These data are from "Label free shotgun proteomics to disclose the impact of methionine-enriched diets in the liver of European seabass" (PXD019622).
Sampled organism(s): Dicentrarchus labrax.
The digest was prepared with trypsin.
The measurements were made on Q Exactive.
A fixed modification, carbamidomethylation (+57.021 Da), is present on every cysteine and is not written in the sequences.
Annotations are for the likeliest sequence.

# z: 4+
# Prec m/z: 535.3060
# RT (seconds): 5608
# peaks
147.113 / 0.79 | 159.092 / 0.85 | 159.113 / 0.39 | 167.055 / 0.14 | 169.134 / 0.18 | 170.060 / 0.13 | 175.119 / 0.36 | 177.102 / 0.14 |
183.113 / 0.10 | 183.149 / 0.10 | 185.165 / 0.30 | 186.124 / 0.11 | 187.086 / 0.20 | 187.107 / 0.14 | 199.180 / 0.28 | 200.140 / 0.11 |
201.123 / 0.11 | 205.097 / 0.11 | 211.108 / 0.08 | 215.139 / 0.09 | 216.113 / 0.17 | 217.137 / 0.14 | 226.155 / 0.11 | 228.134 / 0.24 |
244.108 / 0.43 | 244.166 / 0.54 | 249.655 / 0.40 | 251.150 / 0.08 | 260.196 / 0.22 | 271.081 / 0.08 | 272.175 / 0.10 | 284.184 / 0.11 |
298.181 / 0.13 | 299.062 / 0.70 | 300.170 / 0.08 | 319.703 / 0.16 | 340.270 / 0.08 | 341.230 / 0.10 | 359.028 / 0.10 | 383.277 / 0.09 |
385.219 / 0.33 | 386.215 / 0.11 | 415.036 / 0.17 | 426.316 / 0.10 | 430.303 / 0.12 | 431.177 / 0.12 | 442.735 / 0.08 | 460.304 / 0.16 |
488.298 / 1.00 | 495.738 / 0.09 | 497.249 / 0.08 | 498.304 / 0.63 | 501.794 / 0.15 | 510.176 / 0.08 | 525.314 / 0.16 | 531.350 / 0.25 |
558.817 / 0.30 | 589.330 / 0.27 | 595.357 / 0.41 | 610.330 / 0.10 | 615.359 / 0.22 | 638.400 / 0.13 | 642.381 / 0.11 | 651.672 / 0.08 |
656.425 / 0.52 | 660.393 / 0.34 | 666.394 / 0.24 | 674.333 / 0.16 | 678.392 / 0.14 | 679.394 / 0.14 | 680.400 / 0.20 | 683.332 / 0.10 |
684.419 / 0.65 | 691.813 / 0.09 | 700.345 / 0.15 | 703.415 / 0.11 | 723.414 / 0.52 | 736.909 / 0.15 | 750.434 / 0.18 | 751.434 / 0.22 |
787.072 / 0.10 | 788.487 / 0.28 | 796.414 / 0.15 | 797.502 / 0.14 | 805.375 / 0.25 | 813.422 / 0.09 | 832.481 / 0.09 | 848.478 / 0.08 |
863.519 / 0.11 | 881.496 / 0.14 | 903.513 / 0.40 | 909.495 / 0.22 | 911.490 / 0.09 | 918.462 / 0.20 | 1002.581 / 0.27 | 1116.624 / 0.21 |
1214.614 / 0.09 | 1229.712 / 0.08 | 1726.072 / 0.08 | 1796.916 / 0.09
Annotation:
| m/z | ion |
|---|---|
| 147.113 | y1 |
| 159.092 | imm. W |
| 199.180 | a2 |
| 249.655 | b4++ |
| 260.196 | y2 |
| 298.181 | b5++ |
| 383.277 | b3 |
| 385.219 | internal IRD |
| 430.303 | y4 |
| 498.304 | b4 |
| 501.794 | y9++ |
| 531.350 | y5 |
| 558.817 | y10++ |
| 595.357 | b5 |
| 615.359 | y11++ |
| 638.400 | a6 |
| 642.381 | y6-H2O |
| 660.393 | y6 |
| 666.394 | b6 |
| 723.414 | b7 |
| 736.909 | y13++ |
| 788.487 | y7 |
| 881.496 | a8 |
| 903.513 | y8 |
| 909.495 | b8 |
| 1002.581 | y9 |
| 1116.624 | y10 |
| 1229.712 | y11 |
Match: IIRDPAGWLNVDKETGLIK (0.99)
Chemical formula: C97H160N26O28; Mass error: +2.5 ppm; Cleavages seen: 15 of 18; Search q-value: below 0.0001; Protein: Cadherin-1 (LOC127376287, A0A8C4GTM1); Location: 546-564; Protein's organism: Dicentrarchus labrax; Order not fixed by the main ion series: I1-R3, G16-L17